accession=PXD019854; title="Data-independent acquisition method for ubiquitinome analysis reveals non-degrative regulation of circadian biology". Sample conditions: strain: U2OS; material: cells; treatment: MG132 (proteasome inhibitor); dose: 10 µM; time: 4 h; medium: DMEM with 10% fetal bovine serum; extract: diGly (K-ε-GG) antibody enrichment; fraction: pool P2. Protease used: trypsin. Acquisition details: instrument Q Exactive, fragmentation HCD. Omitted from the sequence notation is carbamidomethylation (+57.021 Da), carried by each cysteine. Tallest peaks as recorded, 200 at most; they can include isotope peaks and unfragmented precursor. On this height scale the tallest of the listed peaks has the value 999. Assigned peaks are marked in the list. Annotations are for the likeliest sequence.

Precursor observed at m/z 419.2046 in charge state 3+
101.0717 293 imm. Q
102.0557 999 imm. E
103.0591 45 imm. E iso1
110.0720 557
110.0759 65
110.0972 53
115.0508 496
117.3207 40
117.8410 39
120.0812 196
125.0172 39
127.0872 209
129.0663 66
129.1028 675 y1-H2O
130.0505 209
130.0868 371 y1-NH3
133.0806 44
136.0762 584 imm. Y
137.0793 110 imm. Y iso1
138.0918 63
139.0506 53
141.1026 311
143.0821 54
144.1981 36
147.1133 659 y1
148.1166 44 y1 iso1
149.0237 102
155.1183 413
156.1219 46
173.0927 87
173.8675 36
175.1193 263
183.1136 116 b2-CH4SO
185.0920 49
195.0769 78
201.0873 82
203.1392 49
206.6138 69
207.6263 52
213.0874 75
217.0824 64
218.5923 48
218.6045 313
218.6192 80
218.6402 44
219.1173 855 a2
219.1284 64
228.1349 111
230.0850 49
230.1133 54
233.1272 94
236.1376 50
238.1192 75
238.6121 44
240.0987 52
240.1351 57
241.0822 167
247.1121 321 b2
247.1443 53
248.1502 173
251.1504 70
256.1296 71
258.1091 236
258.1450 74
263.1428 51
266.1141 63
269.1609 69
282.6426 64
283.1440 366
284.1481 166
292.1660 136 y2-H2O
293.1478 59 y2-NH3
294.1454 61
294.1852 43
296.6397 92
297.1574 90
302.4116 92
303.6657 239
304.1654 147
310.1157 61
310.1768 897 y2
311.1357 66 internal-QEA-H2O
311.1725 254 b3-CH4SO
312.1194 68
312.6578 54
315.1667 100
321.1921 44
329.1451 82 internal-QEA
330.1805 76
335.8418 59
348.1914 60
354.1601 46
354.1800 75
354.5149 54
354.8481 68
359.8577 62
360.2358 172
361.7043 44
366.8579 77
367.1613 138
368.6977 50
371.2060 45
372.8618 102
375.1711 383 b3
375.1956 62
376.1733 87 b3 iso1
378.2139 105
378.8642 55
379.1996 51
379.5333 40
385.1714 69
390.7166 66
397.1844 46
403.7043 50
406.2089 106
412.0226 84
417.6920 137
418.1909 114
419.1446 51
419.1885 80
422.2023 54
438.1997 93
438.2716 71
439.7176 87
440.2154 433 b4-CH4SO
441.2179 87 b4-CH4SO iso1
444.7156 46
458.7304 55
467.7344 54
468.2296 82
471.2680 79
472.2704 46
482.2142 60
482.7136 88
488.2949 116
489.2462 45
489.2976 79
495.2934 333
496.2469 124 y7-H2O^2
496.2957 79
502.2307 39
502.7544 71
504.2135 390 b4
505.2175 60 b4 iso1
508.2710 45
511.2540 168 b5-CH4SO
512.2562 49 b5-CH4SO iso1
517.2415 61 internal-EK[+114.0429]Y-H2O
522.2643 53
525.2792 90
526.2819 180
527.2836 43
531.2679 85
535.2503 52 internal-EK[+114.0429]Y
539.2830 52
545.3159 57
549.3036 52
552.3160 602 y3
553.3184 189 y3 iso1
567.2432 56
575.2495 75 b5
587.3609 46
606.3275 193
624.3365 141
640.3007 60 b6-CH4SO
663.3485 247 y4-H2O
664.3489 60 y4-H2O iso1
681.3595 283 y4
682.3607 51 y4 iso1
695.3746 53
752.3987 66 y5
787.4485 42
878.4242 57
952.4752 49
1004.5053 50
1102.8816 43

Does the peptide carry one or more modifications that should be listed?
Yes. Mods: oxidation on M1 and a diglycine remnant of ubiquitin on K7.

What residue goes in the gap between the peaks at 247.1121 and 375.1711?
Taking the difference yields 128.0590, in agreement with glutamine (Q), residue mass 128.0586.

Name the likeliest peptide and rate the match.
M[+15.9949]VQEAEK[+114.0429]YK (99%)

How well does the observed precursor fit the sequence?
Error in ppm: +0.4 (calculated m/z 419.2044).

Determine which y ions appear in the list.
y1, y2, y3, y4 and y5.

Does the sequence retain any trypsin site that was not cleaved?
No, none.

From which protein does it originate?
Heat shock cognate 71 kDa protein (HSPA8, P11142), residues 518 to 526 (not unique: other genes encoding it, 1).